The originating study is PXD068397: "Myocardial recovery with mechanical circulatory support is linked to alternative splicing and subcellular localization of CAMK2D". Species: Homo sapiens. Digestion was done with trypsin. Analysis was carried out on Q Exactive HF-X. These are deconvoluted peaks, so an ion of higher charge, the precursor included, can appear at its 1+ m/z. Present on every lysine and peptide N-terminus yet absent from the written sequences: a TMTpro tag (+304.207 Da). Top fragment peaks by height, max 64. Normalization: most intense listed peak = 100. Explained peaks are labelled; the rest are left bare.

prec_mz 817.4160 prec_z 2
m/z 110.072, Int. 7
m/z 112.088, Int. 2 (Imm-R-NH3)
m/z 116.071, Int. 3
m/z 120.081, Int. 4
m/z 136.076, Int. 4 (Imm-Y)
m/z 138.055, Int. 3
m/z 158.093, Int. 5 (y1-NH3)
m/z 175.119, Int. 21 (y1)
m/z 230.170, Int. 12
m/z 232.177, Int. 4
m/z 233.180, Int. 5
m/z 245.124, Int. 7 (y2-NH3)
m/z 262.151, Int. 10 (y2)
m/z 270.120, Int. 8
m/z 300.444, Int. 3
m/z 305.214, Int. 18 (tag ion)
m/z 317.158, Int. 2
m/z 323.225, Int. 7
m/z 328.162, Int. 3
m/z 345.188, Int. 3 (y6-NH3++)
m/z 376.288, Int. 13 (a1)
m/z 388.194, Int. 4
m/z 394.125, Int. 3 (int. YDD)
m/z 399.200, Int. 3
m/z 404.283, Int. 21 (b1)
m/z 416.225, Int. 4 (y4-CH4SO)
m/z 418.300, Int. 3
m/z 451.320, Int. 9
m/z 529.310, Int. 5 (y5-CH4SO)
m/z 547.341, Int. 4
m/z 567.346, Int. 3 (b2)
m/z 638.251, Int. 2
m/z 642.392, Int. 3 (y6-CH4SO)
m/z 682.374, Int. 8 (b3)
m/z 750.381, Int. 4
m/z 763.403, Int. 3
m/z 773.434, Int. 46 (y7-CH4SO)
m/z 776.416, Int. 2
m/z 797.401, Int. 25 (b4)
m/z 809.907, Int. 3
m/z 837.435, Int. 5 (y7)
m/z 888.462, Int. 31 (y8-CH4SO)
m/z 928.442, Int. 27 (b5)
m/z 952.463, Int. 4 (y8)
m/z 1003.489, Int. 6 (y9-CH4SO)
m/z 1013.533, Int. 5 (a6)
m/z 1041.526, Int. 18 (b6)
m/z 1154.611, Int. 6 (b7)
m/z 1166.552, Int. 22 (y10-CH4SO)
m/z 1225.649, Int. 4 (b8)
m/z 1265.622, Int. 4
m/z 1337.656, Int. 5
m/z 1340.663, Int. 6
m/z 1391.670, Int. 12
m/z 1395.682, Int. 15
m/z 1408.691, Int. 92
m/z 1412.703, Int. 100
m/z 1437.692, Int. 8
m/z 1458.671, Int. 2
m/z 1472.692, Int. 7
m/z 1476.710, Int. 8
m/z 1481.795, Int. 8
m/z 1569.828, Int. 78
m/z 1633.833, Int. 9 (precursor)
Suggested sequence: VYDDMILAM[Oxidation]SR 0.99
Elemental formula: C64[13C]7H117N15[15N]2O22S2
Backbone bonds with an ion: 10 of 10
Residues whose order the peaks leave open: none